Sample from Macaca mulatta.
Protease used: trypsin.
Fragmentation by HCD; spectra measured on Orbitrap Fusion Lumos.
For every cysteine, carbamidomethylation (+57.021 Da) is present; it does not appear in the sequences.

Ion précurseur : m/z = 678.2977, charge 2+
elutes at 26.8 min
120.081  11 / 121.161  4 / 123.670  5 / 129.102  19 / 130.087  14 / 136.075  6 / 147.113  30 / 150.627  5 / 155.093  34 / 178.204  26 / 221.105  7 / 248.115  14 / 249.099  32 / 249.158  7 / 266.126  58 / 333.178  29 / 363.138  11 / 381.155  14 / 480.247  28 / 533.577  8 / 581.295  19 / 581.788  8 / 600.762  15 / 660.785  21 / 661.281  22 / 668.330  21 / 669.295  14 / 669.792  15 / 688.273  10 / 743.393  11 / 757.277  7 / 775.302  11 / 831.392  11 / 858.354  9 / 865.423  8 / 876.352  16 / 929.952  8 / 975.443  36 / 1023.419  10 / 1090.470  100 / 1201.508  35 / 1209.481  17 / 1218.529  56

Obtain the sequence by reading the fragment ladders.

A neutral mass of 1354.581 Da follows from the precursor at m/z 678.2977 with charge 2+.

In the y series, reading runs from the C-terminus and begins at water plus a proton (19.018):
y1 147.113: +128.095 = K
y(n) 333.178: +186.065 = a gap that fits W, or A + D, or E + G (order open)
y(n) 480.247: +147.069 = F
y(n) 581.295: +101.048 = T
y(n) 668.330: +87.035 = S
y(n) 831.392: +163.062 = Y
y(n) 975.443: +144.051 = a gap that fits G + S (order open)
y(n) 1090.470: +115.027 = D
y(n) 1218.529: +128.059 = Q
Beyond the last y ion, up to the whole peptide (MH+): 137.06 = H

From a start of one proton (1.007), the b ions read from the N-terminal end:
b2 266.126: +265.119 = a gap that fits H + Q (order open)
b3 381.155: +115.029 = D
b(n) 688.273: +307.118 = a gap that fits C(+57.02) + F (order open)
b(n) 775.302: +87.029 = S
b(n) 876.352: +101.050 = T
b(n) 1023.419: +147.067 = F
b(n) 1209.481: +186.062 = a gap that fits W, or A + D, or E + G (order open)
Subtract the last b ion from the whole peptide (MH+, less water): 128.10 = K

Partial sequence: HQD<144.051>YSTF<186.062>K.

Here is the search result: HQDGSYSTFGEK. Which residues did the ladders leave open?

144.051: GS, 144.053 by calculation
186.062: GE, 186.064 by calculation
The whole peptide comes to 1354.579 Da, against 1354.581 measured.

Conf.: very high, 99%
Fragment annotation: Imm-F 120.081, y_1-H2O 129.102, y_1-NH3 130.087, Imm-Y 136.075, y_1 147.113, b_2-H2O 248.115, b_2-NH3 249.099, b_2 266.126, y_3 333.178, b_3-H2O 363.138, b_3 381.155, y_4 480.247, y_5 581.295, y_11-H2O++ 600.762, y_6 668.330, precursor-H2O++ 669.295, precursor-NH3++ 669.792, b_6 688.273, b_7 775.302, y_7 831.392, b_8 876.352, y_9 975.443, b_9 1023.419, y_10 1090.470, y_11-NH3 1201.508, b_11 1209.481, y_11 1218.529